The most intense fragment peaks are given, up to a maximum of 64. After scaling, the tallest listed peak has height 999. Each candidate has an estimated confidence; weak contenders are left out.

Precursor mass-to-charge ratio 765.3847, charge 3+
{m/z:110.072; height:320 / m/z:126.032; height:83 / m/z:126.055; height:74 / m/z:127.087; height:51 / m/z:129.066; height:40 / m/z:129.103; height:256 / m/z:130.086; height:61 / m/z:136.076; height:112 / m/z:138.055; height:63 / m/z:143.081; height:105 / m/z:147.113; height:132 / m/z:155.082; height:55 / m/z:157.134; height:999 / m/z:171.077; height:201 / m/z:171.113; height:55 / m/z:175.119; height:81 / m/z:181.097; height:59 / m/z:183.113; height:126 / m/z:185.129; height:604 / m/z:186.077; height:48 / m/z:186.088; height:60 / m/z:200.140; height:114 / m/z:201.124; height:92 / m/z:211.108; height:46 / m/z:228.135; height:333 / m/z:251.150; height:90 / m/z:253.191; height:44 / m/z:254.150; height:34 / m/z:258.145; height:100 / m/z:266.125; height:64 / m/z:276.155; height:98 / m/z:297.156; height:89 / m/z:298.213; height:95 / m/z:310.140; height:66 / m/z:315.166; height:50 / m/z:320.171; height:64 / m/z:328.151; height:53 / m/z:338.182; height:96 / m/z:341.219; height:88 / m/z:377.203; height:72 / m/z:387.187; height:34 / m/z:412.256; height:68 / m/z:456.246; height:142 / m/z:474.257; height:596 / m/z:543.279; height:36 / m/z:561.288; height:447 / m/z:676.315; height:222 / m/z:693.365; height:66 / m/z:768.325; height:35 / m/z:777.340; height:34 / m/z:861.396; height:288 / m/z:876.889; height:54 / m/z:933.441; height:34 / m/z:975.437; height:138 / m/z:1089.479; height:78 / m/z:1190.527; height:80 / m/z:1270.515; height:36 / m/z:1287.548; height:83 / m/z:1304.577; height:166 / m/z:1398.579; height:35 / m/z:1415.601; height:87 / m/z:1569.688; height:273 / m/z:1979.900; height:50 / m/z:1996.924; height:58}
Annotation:
m/z 157.134: a2
m/z 185.129: b2
m/z 474.257: y4
m/z 561.288: y5
m/z 228.135: internal LN
m/z 110.072: H immonium
m/z 861.396: y8
m/z 1569.688: y14
m/z 129.103: y1-H2O
m/z 676.315: y6
m/z 1304.577: y12
m/z 456.246: y4-H2O
m/z 975.437: y9
m/z 147.113: y1
m/z 183.113: internal LS-H2O
m/z 200.140: internal LN-CO
m/z 258.145: y2-H2O
m/z 276.155: y2
m/z 338.182: internal SLH
m/z 298.213: b3
m/z 201.124: internal LS
m/z 251.150: internal LH
m/z 297.156: internal NLS-H2O
m/z 341.219: internal LLN
m/z 1415.601: y13-NH3
m/z 1287.548: y12-NH3
m/z 1190.527: y11
m/z 1089.479: y10
m/z 377.203: y3
m/z 412.256: b4
m/z 310.140: internal PTE-H2O
m/z 320.171: internal SLH-H2O
m/z 266.125: internal HQ
m/z 130.086: y1-NH3
m/z 186.088: internal GQ
m/z 1996.924: y18
m/z 876.889: y16-NH3(2+)
m/z 328.151: internal PTE
m/z 1979.900: y18-NH3
m/z 315.166: internal NLS
m/z 543.279: y5-H2O
m/z 933.441: y17-NH3(2+)
Interpretation: ALLNLSLHQNTNNGQDSPTEK
Confidence in the match: 99%
Alternative assignments: none close
Monoisotopic mass: 2293.1299 Da
Share of listed intensity explained: 83%
Bonds covered: 15 of 20
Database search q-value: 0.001
From protein: Poly [ADP-ribose] polymerase 14-like (A0A913YCY8)
Order not fixed by the main ion series: A1-L2, L5-L7, H8-Q9, G14-Q15

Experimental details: This one is from Exaiptasia diaphana. The sample: material: whole anemones; extract: TiO2 phosphopeptide enrichment after high pH fractionation. For digestion, trypsin was used. Fragment m/z values are singly charged equivalents where a charge could be assigned, and as recorded otherwise.